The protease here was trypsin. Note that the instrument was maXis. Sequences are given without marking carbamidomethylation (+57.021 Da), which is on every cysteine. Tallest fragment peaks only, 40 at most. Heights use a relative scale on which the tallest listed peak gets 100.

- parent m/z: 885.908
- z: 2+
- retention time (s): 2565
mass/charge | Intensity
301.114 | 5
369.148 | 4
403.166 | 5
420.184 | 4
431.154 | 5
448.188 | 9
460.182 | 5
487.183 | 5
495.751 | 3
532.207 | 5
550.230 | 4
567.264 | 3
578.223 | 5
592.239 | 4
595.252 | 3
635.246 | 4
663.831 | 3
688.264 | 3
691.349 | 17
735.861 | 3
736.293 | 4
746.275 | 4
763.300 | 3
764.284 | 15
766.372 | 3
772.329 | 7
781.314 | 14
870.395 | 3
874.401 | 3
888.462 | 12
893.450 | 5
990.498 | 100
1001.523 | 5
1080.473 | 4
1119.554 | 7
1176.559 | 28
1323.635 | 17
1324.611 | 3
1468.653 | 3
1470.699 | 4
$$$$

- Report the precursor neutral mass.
  The neutral mass is 1769.801 Da, from (m/z − 1.00728) × 2.

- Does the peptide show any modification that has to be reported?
  No reportable modification.

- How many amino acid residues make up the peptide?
  A total of 16 residues.

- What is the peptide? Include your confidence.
  GNEFFGEPTTPQYGAR [very strong, 98%]

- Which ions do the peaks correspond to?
  691.35 = y6 | 893.45 = y8 | 990.50 = y9 | 495.75 = y9^2+ | 1119.55 = y10 | 1176.56 = y11 | 1323.64 = y12 | 1470.70 = y13 | 735.86 = y13^2+ | 301.11 = b3 | 448.19 = b4 | 595.25 = b5 | 781.31 = b7 | 1080.47 = b10 | 1468.65 = b13 | 431.15 = b4-NH3 | 578.22 = b5-NH3 | 635.25 = b6-NH3 | 763.30 = b7-H2O | 764.28 = b7-NH3

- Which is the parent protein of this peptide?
  Kinesin-like protein KIN-13B (KIN13B, Q940Y8), residues 71 to 86 (shared; other genes: 1).

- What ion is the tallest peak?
  m/z 990.498, ion y9, the last 9 residues (PTTPQYGAR), charge 1+.

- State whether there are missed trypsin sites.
  The peptide contains none.